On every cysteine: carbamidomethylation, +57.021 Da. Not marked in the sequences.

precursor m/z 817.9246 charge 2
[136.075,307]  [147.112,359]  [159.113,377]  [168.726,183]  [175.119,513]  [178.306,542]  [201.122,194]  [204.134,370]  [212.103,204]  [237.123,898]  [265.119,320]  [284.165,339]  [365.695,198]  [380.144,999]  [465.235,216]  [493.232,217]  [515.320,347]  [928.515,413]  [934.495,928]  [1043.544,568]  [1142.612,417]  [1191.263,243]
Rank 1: TYDLVDGKNNPTLGK
Reliability: 0.99
Lower-ranked matches: -
Mods: none; Precursor error: +2.1 ppm; Explained intensity: 62%; Bond coverage: 8 of 14; Stretches of unproven order: T1-Y2, G7-N10, P11-L13
Fragment matches:
[136.075,307][Y immonium]  [147.112,359][y1]  [159.113,377][none]  [168.726,183][none]  [175.119,513][none]  [178.306,542][none]  [201.122,194][none]  [204.134,370][y2]  [212.103,204][internal NP]  [237.123,898][a2]  [265.119,320][b2]  [284.165,339][none]  [365.695,198][none]  [380.144,999][b3]  [465.235,216][a4]  [493.232,217][b4]  [515.320,347][y5]  [928.515,413][y9]  [934.495,928][none]  [1043.544,568][y10]  [1142.612,417][y11]  [1191.263,243][none]

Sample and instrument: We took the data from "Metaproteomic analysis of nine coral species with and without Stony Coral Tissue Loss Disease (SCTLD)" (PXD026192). Sample conditions: organism: Dichocoenia stokesii; material: coral nubbin (tissue with skeleton). Protease: trypsin. The mass spectrometer was Orbitrap Fusion Lumos.